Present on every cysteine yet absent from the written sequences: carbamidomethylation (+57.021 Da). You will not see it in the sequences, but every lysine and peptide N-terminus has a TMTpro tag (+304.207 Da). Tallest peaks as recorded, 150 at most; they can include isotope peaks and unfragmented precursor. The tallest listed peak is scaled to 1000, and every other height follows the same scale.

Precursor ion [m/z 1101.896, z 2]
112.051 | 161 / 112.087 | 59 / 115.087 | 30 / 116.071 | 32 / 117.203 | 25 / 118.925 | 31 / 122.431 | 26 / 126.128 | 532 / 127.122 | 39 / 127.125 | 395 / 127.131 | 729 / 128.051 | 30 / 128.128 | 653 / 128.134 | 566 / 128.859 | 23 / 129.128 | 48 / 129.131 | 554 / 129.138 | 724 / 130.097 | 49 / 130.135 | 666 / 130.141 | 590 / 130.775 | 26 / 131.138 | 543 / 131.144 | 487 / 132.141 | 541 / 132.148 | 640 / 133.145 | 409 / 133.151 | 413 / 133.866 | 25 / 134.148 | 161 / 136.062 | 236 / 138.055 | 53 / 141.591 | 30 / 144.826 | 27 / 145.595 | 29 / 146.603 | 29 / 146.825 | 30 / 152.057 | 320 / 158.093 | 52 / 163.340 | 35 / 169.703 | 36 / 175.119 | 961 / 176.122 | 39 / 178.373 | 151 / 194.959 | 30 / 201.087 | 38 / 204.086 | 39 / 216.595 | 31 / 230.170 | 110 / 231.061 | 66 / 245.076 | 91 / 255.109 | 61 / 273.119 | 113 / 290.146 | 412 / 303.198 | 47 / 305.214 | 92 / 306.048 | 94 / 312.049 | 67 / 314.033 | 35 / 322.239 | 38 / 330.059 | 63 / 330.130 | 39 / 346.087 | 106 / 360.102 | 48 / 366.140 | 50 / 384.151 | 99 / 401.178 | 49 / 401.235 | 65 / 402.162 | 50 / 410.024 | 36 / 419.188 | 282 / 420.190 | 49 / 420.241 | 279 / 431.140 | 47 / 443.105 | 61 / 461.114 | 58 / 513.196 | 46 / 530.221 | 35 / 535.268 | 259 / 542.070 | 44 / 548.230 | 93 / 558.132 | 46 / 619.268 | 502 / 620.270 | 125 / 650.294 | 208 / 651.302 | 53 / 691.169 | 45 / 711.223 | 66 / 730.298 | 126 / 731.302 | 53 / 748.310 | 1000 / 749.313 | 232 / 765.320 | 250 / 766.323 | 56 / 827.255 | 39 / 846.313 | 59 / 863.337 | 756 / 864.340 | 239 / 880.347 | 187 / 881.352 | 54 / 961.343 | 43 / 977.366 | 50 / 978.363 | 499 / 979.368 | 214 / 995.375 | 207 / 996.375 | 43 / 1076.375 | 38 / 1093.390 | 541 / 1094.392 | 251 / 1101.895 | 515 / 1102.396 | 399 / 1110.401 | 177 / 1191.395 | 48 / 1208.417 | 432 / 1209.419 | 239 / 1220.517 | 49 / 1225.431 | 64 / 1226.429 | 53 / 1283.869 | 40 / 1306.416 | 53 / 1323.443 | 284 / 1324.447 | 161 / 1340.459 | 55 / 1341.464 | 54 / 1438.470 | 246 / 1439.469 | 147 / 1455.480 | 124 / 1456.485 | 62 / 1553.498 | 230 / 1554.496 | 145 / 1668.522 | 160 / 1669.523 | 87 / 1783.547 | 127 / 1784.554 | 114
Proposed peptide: DDDDDDDDDDEAEEDR
How sure: 0.99
Modifications: only the fixed ones
Molecular formula: C76[13C]7H120N20[15N]2O48
Monoisotopic mass: 2201.7801 Da
Matched intensity: 89%
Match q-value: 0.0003
Protein: HCLS1-associated protein X-1 (Hax1, O35387)
Residues: 30-45
Stretches of unproven order: none
Assigned peaks: {"112.087": "Imm-R-NH3", "126.128": "reporter", "127.122": "reporter", "127.125": "reporter", "127.131": "reporter", "128.128": "reporter", "128.134": "reporter", "129.128": "reporter", "129.131": "reporter", "129.138": "reporter", "130.135": "reporter", "130.141": "reporter", "131.138": "reporter", "131.144": "reporter", "132.141": "reporter", "132.148": "reporter", "133.145": "reporter", "133.151": "reporter", "134.148": "reporter", "158.093": "y_1-NH3+", "175.119": "y_1+", "176.122": "y_1+ isotope", "201.087": "int EA", "231.061": "int DD", "245.076": "int DE", "273.119": "y_2-NH3+", "290.146": "y_2+", "305.214": "intact tag", "330.130": "int EAE", "346.087": "int DDD", "360.102": "int DDE", "401.178": "y_3-H2O+", "402.162": "y_3-NH3+", "419.188": "y_3+", "420.190": "y_3+ isotope", "420.241": "b_1+", "431.140": "int DDEA", "461.114": "int DDDD", "530.221": "y_4-H2O+", "535.268": "b_2+", "548.230": "y_4+", "619.268": "y_5+", "620.270": "y_5+ isotope", "650.294": "b_3+", "651.302": "b_3+ isotope", "711.223": "y_12-NH3++", "730.298": "y_6-H2O+", "731.302": "y_6-H2O+ isotope", "748.310": "y_6+", "749.313": "y_6+ isotope", "765.320": "b_4+", "766.323": "b_4+ isotope", "846.313": "y_7-NH3+", "863.337": "y_7+", "864.340": "y_7+ isotope", "880.347": "b_5+", "881.352": "b_5+ isotope", "961.343": "y_8-NH3+", "977.366": "b_6-H2O+", "978.363": "y_8+", "979.368": "y_8+ isotope", "995.375": "b_6+", "996.375": "b_6+ isotope", "1093.390": "y_9+", "1094.392": "y_9+ isotope", "1101.895": "p++", "1102.396": "p++ isotope", "1110.401": "b_7+", "1191.395": "y_10-NH3+", "1208.417": "y_10+", "1209.419": "y_10+ isotope", "1225.431": "b_8+", "1226.429": "b_8+ isotope", "1306.416": "y_11-NH3+", "1323.443": "y_11+", "1324.447": "y_11+ isotope", "1340.459": "b_9+", "1341.464": "b_9+ isotope", "1438.470": "y_12+", "1439.469": "y_12+ isotope", "1455.480": "b_10+", "1456.485": "b_10+ isotope", "1553.498": "y_13+", "1554.496": "y_13+ isotope", "1668.522": "y_14+", "1669.523": "y_14+ isotope", "1783.547": "y_15+", "1784.554": "y_15+ isotope"}

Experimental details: Sample organism: Mus musculus. Conditions of this sample: material: pancreas tissue; extract: phosphopeptide enrichment (Fe-NTA). Protein digestion was performed with trypsin. These are HCD spectra acquired on Orbitrap Fusion Lumos.